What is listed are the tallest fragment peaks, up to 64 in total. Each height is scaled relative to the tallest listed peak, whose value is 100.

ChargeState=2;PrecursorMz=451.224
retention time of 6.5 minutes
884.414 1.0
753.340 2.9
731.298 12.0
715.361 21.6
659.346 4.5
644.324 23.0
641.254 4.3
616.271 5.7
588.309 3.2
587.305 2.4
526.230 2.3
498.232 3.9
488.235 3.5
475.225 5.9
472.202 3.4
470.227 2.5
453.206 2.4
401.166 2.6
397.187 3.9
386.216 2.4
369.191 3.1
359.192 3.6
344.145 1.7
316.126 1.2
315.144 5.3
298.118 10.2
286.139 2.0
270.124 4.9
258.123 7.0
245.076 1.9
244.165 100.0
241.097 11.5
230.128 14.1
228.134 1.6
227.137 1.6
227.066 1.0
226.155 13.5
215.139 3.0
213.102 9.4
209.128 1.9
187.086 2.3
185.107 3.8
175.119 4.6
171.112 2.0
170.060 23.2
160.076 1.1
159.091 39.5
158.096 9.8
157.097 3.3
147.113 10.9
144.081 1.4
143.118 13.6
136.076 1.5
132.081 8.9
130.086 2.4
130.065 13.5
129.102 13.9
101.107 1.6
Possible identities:
#1 WAGVEDPK | 99%
Chemical formula: C41H60N10O13; Intensity explained: 60%; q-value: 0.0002; Residues the ladder does not order: none
Fragment annotation:
884.414 1.0 "?"
753.340 2.9 "?"
731.298 12.0 "?"
715.361 21.6 "y7"
659.346 4.5 "?"
644.324 23.0 "y6"
641.254 4.3 "?"
616.271 5.7 "?"
588.309 3.2 "?"
587.305 2.4 "y5"
526.230 2.3 "?"
498.232 3.9 "?"
488.235 3.5 "y4"
475.225 5.9 "?"
472.202 3.4 "?"
470.227 2.5 "y4-18"
453.206 2.4 "?"
401.166 2.6 "int(GVED)"
397.187 3.9 "?"
386.216 2.4 "?"
369.191 3.1 "?"
359.192 3.6 "y3"
344.145 1.7 "int(VED)"
316.126 1.2 "?"
315.144 5.3 "b3"
298.118 10.2 "?"
286.139 2.0 "int(GVE)"
270.124 4.9 "?"
258.123 7.0 "b2"
245.076 1.9 "int(ED)"
244.165 100.0 "y2"
241.097 11.5 "?"
230.128 14.1 "a2"
228.134 1.6 "int(AGV)"
227.137 1.6 "y2-17"
227.066 1.0 "int(ED-18)"
226.155 13.5 "y2-18"
215.139 3.0 "?"
213.102 9.4 "?"
209.128 1.9 "?"
187.086 2.3 "?"
185.107 3.8 "?"
175.119 4.6 "?"
171.112 2.0 "?"
170.060 23.2 "?"
160.076 1.1 "?"
159.091 39.5 "immonium W"
158.096 9.8 "?"
157.097 3.3 "int(GV)"
147.113 10.9 "y1"
144.081 1.4 "?"
143.118 13.6 "?"
136.076 1.5 "?"
132.081 8.9 "?"
130.086 2.4 "y1-17"
130.065 13.5 "?"
129.102 13.9 "y1-18"
101.107 1.6 "immonium K"

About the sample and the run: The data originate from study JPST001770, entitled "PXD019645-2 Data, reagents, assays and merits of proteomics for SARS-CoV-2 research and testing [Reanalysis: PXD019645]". The digesting enzyme was trypsin. Run on Orbitrap Fusion Lumos.